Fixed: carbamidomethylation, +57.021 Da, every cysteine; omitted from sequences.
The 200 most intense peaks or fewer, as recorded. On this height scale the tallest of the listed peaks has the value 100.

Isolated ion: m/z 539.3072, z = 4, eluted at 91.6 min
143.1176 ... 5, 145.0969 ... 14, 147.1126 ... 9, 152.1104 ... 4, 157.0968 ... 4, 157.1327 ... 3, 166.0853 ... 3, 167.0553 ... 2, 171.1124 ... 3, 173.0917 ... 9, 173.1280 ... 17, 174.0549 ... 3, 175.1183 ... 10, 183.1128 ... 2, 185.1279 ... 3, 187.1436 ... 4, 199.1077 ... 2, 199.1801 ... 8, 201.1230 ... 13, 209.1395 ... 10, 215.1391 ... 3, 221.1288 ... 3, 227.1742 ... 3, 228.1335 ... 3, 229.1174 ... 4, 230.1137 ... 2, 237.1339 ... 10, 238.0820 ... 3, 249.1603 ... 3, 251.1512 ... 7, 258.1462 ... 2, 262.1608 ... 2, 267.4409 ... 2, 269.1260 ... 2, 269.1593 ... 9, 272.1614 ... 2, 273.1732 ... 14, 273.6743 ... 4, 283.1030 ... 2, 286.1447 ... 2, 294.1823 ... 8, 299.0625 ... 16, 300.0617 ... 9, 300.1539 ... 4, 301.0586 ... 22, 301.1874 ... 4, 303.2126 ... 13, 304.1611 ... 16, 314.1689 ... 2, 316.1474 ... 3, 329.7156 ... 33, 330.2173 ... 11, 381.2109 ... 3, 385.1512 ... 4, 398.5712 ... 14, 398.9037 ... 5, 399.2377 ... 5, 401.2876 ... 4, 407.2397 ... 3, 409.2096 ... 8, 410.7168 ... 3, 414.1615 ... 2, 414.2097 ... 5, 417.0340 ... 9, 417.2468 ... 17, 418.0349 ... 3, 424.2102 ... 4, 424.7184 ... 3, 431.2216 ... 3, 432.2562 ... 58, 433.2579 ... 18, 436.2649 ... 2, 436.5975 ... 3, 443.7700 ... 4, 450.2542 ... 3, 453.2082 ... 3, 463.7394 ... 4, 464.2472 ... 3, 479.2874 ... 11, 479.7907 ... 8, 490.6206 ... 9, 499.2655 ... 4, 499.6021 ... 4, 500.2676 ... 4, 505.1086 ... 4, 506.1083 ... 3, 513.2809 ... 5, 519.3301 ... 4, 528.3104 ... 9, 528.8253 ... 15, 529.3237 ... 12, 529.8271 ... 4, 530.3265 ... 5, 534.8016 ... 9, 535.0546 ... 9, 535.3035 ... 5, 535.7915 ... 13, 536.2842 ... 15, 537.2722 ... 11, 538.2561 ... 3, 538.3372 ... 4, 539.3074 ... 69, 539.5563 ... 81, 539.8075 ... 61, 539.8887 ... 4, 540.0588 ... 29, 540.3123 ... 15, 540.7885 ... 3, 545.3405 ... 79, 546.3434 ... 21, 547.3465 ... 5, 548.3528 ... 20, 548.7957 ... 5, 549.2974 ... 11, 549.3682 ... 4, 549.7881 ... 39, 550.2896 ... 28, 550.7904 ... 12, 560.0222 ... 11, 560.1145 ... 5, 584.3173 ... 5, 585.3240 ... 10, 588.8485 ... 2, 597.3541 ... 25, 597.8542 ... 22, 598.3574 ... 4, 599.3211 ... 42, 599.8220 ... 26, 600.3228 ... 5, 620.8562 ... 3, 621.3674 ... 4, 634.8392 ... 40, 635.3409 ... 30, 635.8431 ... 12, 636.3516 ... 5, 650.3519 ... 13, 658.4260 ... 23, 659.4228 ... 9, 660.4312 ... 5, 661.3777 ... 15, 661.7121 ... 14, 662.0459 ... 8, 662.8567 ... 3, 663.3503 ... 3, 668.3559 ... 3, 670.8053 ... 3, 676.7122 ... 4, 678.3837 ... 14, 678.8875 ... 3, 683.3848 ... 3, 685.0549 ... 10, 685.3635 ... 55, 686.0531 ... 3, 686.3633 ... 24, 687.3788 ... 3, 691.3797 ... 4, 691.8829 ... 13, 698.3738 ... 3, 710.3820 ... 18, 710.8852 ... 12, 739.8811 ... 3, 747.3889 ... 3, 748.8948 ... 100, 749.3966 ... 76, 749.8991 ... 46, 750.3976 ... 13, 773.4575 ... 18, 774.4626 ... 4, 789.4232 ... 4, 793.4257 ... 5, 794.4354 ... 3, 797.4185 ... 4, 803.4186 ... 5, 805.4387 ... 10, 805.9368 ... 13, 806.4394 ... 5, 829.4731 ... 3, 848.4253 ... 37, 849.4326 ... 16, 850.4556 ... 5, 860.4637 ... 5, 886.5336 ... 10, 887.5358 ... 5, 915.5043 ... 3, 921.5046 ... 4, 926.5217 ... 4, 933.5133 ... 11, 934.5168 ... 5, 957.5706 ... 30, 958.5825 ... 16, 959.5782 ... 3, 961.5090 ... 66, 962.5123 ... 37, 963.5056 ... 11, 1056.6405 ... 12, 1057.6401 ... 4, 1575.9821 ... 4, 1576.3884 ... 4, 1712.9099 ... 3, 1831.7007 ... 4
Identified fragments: 147.11 -> y1, 303.21 -> y2, 152.11 -> y2++, 432.26 -> y3, 545.34 -> y4, 273.17 -> y4++, 658.43 -> y5, 329.72 -> y5++, 773.46 -> y6, 886.53 -> y7, 443.77 -> y7++, 957.57 -> y8, 479.29 -> y8++, 1056.64 -> y9, 528.83 -> y9++, 597.35 -> y10++, 398.57 -> y10+++, 436.26 -> y11+++, 490.62 -> y12+++, 661.38 -> y17+++, 685.05 -> y18+++, 173.09 -> b2, 272.16 -> b3, 685.36 -> b7, 848.43 -> b8, 424.72 -> b8++, 961.51 -> b9, 549.79 -> b10++, 599.32 -> b11++, 634.84 -> b12++, 691.38 -> b13++, 748.89 -> b14++, 805.44 -> b15++, 528.31 -> y4-NH3, 933.51 -> y16-NH3++, 145.10 -> a2, 534.80 -> prec-H2O++++, 535.05 -> prec-NH3++++, 539.31 -> prec++++, 143.12 -> int(AV-CO), 157.13 -> int(AL-CO), 171.11 -> int(AV), 185.13 -> int(AL), 199.18 -> int(LL-CO), 201.12 -> int(LD-CO), 209.14 -> int(HV-CO), 227.17 -> int(LL), 229.12 -> int(LD), 237.13 -> int(HV), 251.15 -> int(LH), 300.15 -> int(ALD), 399.24 -> int(LER), 414.21 -> int(YLH), 513.28 -> int(YLHV), 273.67 -> y4++ isotope, 330.22 -> y5++ isotope, 398.90 -> y10+++ isotope, 433.26 -> y3 isotope, 436.60 -> y11+++ isotope, 479.79 -> y8++ isotope, 529.32 -> y9++ isotope, 529.83 -> y9++ 2nd isotope, 530.33 -> y9++ 3rd isotope, 535.30 -> prec-NH3++++ isotope, 539.56 -> prec++++ isotope, 539.81 -> prec++++ 2nd isotope, 540.06 -> prec++++ 3rd isotope, 546.34 -> y4 isotope, 547.35 -> y4 2nd isotope, 550.29 -> b10++ isotope, 550.79 -> b10++ 2nd isotope, 597.85 -> y10++ isotope, 598.36 -> y10++ 2nd isotope, 599.82 -> b11++ isotope, 600.32 -> b11++ 2nd isotope, 635.34 -> b12++ isotope, 635.84 -> b12++ 2nd isotope, 661.71 -> y17+++ isotope, 662.05 -> y17+++ 2nd isotope, 686.36 -> b7 isotope, 749.40 -> b14++ isotope, 749.90 -> b14++ 2nd isotope, 750.40 -> b14++ 3rd isotope, 774.46 -> y6 isotope, 805.94 -> b15++ isotope, 806.44 -> b15++ 2nd isotope, 849.43 -> b8 isotope, 887.54 -> y7 isotope, 958.58 -> y8 isotope, 959.58 -> y8 2nd isotope, 962.51 -> b9 isotope, 1057.64 -> y9 isotope
Proposed peptides:
* TAVRAADYLHVALDLLERK - 99%
Chemical formula: C96H160N28O28
Monoisotopic mass: 2153.1957 Da
Precursor mass error: +1.9 ppm
Protein: Myeloperoxidase (MPO, P05164)
Residues: 111-129
Residues whose order the peaks leave open: R4-D7

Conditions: The sample was obtained from Homo sapiens. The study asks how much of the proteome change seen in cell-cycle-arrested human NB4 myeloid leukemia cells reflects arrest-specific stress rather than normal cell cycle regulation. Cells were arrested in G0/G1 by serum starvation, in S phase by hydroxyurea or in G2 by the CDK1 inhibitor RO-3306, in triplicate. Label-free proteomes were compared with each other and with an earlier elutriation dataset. The sample: strain: NB4; material: cells; medium: RPMI-1640; method: label-free nanoLC-MS/MS, Q Exactive, Top10 HCD. Digest: trypsin. Ion dissociation was performed by HCD.